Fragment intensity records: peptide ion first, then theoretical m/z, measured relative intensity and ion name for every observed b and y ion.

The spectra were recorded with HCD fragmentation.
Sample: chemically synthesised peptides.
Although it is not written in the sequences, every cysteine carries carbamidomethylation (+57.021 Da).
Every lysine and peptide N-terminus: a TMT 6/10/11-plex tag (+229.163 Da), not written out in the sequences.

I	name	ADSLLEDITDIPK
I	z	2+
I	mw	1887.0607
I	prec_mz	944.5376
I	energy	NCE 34
|mz|norm. int. %|assignment|
|-----|-----|-----|
|301.207|6|b1|
|376.276|13|y1|
|416.234|27|b2|
|473.328|100|y2|
|503.266|10|b3|
|586.413|38|y3|
|616.350|17|b4|
|701.440|7|y4|
|729.434|13|b5|
|802.487|8|y5|
|858.477|11|b6|
|915.571|9|y6|
|973.504|26|b7|
|1030.598|4|y7|
|1086.588|8|b8|
|1159.641|4|y8|
|1187.636|3|b9|
|1272.725|3|y9|
|1302.663|32|b10|
|1415.747|11|b11|
|1472.841|3|y11|

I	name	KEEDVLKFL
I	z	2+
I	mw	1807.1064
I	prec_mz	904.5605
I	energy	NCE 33
|mz|norm. int. %|assignment|
|-----|-----|-----|
|480.774|3|b4^2|
|530.308|2|b5^2|
|586.850|5|b6^2|
|587.428|15|b1|
|636.428|18|y3|
|716.471|12|b2|
|749.512|10|y4|
|765.479|100|b7^2|
|839.013|68|b8^2|
|845.513|8|b3|
|848.581|48|y5|
|960.540|49|b4|
|963.608|9|y6|
|1059.609|10|b5|
|1092.650|6|y7|
|1172.693|13|b6|
|1221.693|9|y8|

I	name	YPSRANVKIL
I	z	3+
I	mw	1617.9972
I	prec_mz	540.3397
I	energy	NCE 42
|mz|norm. int. %|assignment|
|-----|-----|-----|
|132.102|4|y1|
|245.186|6|y2|
|367.213|18|b4^2|
|393.234|100|b1|
|402.732|2|b5^2|
|459.753|10|b6^2|
|490.286|3|b2|
|521.850|2|y7^2|
|565.366|2|y8^2|
|577.318|17|b3|
|602.444|36|y3|
|613.893|58|y9^2|
|701.512|12|y4|
|815.555|8|y5|
|886.592|12|y6|
|918.500|3|b6|
|1017.568|10|b7|
|1226.778|3|y9|

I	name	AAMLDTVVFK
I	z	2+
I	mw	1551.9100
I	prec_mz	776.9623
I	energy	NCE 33
|mz|norm. int. %|assignment|
|-----|-----|-----|
|301.207|51|b1|
|372.244|63|b2|
|376.276|68|y1|
|503.285|65|b3|
|523.344|81|y2|
|616.369|41|b4|
|622.413|64|y3|
|721.481|24|y4|
|731.396|100|b5|
|822.529|72|y5|
|832.444|35|b6|
|931.512|44|b7|
|937.556|35|y6|
|1030.580|40|b8|
|1050.640|24|y7|
|1177.649|14|b9|
|1181.680|19|y8|
|1252.717|18|y9|

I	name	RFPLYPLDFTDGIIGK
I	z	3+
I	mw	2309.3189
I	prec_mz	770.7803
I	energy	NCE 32
|mz|norm. int. %|assignment|
|-----|-----|-----|
|273.694|3|y3^2|
|372.242|3|b4^2|
|376.276|8|y1|
|386.271|3|b1|
|433.297|67|y2|
|453.774|15|b5^2|
|502.300|11|b6^2|
|533.340|3|b2|
|546.381|76|y3|
|558.842|12|b7^2|
|616.355|100|b8^2|
|659.465|8|y4|
|689.890|21|b9^2|
|702.900|5|y11^2|
|716.487|41|y5|
|740.414|19|b10^2|
|743.477|5|b4|
|784.432|2|y12^2|
|797.927|62|b11^2|
|826.438|56|b12^2|
|831.514|23|y6|
|882.980|41|b13^2|
|889.500|7|y14^2|
|906.540|16|b5|
|932.561|15|y7|
|939.522|18|b14^2|
|968.033|2|b15^2|
|1079.630|17|y8|
|1116.677|3|b7|
|1194.657|6|y9|
|1231.704|8|b8|
|1307.741|2|y10|
|1378.772|2|b9|
|1404.794|4|y11|
|1594.847|2|b11|
|1651.868|4|b12|
|1764.952|1|b13|